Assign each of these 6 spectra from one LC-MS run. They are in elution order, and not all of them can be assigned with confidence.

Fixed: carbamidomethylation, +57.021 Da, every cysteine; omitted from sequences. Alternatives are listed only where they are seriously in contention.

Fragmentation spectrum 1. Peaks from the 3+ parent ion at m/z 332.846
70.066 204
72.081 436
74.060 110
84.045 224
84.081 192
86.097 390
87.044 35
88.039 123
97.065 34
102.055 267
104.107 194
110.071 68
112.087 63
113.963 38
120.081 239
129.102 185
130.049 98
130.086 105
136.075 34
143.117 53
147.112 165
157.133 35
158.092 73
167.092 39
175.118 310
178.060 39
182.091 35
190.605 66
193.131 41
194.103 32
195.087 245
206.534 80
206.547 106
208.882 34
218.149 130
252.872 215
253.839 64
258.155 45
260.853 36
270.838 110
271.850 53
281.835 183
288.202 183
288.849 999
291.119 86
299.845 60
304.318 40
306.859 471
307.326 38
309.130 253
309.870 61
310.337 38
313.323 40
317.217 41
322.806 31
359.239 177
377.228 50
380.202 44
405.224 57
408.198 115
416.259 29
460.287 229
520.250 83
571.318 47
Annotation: 72.08 (imm V) | 74.06 (imm T) | 84.05 (imm E-H2O) | 86.10 (imm L/I) | 102.06 (imm E) | 110.07 (imm H) | 112.09 (imm R-NH3) | 158.09 (y1-NH3) | 167.09 (a2) | 175.12 (y1) | 195.09 (b2) | 288.20 (y2) | 291.12 (b3-H2O) | 309.13 (b3) | 359.24 (y3) | 380.20 (a4) | 408.20 (b4) | 460.29 (y4) | 571.32 (y5-H2O)
Suggested sequence: GHNVETALR
P(correct): 0.99
Alternatives: none close
Chemical formula: C41H69N15O14; Intensity explained: 40%; Cleavages seen: 7 of 8; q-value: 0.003

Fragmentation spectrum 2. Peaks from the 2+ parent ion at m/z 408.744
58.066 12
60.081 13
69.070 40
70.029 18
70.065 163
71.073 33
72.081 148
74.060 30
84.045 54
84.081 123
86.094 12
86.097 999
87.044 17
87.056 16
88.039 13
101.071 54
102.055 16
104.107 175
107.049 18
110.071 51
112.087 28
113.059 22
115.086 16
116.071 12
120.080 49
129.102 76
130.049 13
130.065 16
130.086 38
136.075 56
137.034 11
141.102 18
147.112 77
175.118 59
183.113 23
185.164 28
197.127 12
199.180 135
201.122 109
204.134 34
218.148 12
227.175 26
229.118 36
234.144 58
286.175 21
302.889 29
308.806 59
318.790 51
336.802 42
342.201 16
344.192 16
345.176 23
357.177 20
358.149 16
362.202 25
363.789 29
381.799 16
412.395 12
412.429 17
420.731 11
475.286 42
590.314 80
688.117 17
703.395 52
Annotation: 84.05 (imm Q-NH3) | 84.08 (imm K-NH3) | 86.10 (imm L/I) | 88.04 (imm D) | 101.07 (imm Q) | 129.10 (y1-H2O) | 130.09 (y1-NH3) | 147.11 (y1) | 199.18 (a2) | 201.12 (int LD-CO) | 227.18 (b2) | 229.12 (int LD) | 234.14 (y2) | 342.20 (b3) | 344.19 (y3-H2O) | 345.18 (y3-NH3) | 357.18 (int DLQ) | 362.20 (y3) | 475.29 (y4) | 590.31 (y5) | 703.40 (y6)
Suggested sequence: ILDLQSK
P(correct): 0.50
Alternatives: ILDIQSK, 0.50
I/L variants: identical fragment masses.

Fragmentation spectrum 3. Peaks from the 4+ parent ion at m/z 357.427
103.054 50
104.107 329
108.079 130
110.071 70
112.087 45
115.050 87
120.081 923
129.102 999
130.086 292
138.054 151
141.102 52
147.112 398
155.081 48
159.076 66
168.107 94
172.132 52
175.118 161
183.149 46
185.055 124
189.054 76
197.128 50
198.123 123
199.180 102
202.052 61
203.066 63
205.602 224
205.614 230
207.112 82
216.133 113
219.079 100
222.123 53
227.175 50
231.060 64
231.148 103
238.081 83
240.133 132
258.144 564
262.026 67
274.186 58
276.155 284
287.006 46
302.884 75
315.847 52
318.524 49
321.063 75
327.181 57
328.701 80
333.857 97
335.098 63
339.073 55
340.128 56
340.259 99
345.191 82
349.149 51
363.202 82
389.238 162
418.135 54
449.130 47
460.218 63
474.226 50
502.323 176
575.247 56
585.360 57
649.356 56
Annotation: 120.08 (imm F) | 129.10 (y1-H2O) | 130.09 (y1-NH3) | 147.11 (y1) | 198.12 (b2-H2O) | 216.13 (b2) | 258.14 (y2-H2O) | 276.16 (y2) | 345.19 (b3-H2O) | 349.15 (int SFN) | 363.20 (b3) | 389.24 (y3) | 449.13 (int DDAM[Oxidation]) | 460.22 (b4-NH3) | 502.32 (y4) | 575.25 (b5-NH3) | 585.36 (y5-CH4SO) | 649.36 (y5)
Suggested sequence: KSFNDDAM[Oxidation]LIEK
P(correct): 0.99
Alternatives: none close
Chemical formula: C61H99N15O22S; Intensity explained: 53%; Cleavages seen: 7 of 11; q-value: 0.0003

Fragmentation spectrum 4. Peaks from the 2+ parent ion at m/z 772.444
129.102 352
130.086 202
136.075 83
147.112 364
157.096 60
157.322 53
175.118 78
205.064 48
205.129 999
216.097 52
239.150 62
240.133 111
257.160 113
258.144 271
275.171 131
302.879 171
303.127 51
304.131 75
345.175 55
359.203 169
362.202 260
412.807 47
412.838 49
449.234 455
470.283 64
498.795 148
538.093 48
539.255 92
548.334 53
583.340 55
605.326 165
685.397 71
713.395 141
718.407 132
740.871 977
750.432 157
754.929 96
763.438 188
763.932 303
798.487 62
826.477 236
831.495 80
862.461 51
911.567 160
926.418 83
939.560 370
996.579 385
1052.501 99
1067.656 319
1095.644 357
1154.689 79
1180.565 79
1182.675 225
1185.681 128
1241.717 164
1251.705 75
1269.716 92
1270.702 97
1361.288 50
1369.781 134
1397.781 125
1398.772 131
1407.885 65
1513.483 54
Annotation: 129.10 (y1-H2O) | 130.09 (y1-NH3) | 147.11 (y1) | 157.10 (int GV) | 216.10 (int SQ) | 257.16 (y2-H2O) | 258.14 (y2-NH3) | 275.17 (y2) | 303.13 (int SSQ) | 345.18 (y3-NH3) | 359.20 (b3) | 362.20 (y3) | 449.23 (y4) | 470.28 (b9^2+) | 498.80 (b10^2+) | 548.33 (b11^2+) | 583.34 (b12-NH3^2+) | 605.33 (y6) | 685.40 (a7) | 713.40 (b7) | 718.41 (y7) | 763.44 (p-H2O^2+) | 763.93 (p-NH3^2+) | 798.49 (a8) | 826.48 (b8) | 831.50 (y8) | 911.57 (a9) | 939.56 (b9) | 996.58 (b10) | 1067.66 (a11) | 1095.64 (b11) | 1154.69 (a12) | 1182.68 (b12) | 1185.68 (y12) | 1241.72 (a13) | 1251.71 (b13-H2O) | 1269.72 (b13) | 1369.78 (a14) | 1397.78 (b14) | 1398.77 (b14 13C)
Suggested sequence: TTRPTGVLLGVSSQK
P(correct): 0.99
Alternatives: none close
Chemical formula: C66H118N20O22; Intensity explained: 65%; Cleavages seen: 9 of 14; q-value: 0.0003

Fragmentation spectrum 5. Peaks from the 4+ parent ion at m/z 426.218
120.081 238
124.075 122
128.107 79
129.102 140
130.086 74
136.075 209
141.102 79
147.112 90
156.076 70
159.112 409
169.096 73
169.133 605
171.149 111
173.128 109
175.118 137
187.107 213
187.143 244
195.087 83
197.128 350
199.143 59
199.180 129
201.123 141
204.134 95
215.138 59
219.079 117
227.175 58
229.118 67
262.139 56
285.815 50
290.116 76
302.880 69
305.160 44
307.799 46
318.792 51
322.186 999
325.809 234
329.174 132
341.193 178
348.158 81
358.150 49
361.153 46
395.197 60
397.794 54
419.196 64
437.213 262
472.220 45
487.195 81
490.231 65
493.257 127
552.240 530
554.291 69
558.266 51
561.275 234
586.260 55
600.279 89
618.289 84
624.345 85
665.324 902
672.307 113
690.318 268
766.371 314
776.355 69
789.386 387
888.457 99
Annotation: 129.10 (y1-H2O) | 130.09 (y1-NH3) | 136.08 (imm Y) | 147.11 (y1) | 173.13 (a2) | 187.11 (y2-NH3) | 201.12 (b2) | 204.13 (y2) | 290.12 (int M[Oxidation]AA) | 329.17 (y9^3+) | 341.19 (y3) | 348.16 (b3) | 358.15 (int GYH) | 361.15 (int M[Oxidation]AAA) | 395.20 (y7^2+) | 419.20 (b4) | 472.22 (b5-H2O) | 487.20 (int EGYH) | 490.23 (b5) | 493.26 (y9^2+) | 554.29 (b7-CH4SO) | 600.28 (b7-H2O) | 618.29 (b7) | 672.31 (y6-H2O) | 690.32 (y6) | 789.39 (y7) | 888.46 (y8)
Suggested sequence: SIM[Oxidation]AAAGVPVVEGYHGK
P(correct): 0.90
Alternatives: none close
Chemical formula: C75H120N20O23S; Intensity explained: 31%; Cleavages seen: 12 of 16; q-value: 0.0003

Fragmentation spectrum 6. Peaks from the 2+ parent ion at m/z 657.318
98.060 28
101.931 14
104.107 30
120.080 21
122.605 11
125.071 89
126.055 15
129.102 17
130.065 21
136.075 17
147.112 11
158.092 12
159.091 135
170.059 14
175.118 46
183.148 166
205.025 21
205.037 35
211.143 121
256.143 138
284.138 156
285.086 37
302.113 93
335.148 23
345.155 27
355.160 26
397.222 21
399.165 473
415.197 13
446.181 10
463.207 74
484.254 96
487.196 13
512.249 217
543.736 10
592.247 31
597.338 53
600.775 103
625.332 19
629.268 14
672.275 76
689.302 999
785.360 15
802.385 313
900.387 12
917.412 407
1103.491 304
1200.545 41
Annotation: 158.09 (y1-NH3) | 159.09 (imm W) | 175.12 (y1) | 183.15 (a2) | 211.14 (b2) | 256.14 (int PW-CO) | 284.14 (int PW) | 302.11 (int WD) | 335.15 (y2) | 345.16 (y5^2+) | 355.16 (int PEQ) | 397.22 (b3) | 399.17 (int PWD) | 415.20 (int WDI) | 446.18 (y3-NH3) | 463.21 (y3) | 484.25 (a4) | 512.25 (b4) | 543.74 (y8-NH3^2+) | 592.25 (y4) | 597.34 (a5) | 600.78 (y9^2+) | 625.33 (b5) | 672.28 (y5-NH3) | 689.30 (y5) | 785.36 (y6-NH3) | 802.39 (y6) | 900.39 (y7-NH3) | 917.41 (y7) | 1103.49 (y8) | 1200.55 (y9)
Suggested sequence: LPWDIPEQCR
P(correct): 0.99
Alternatives: none close
Chemical formula: C58H88N16O17S; Intensity explained: 91%; Cleavages seen: 9 of 9; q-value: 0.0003

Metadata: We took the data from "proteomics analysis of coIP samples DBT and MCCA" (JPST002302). The sample was taken from Mus musculus. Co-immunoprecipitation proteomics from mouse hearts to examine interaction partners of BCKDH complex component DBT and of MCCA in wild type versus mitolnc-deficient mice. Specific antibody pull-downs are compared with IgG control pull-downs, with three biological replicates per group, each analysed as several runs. Sample details: treatment: anti-MCCA antibody pull-down. Proteins were proteolysed with trypsin. Fragmentation: HCD; instrument: Q Exactive.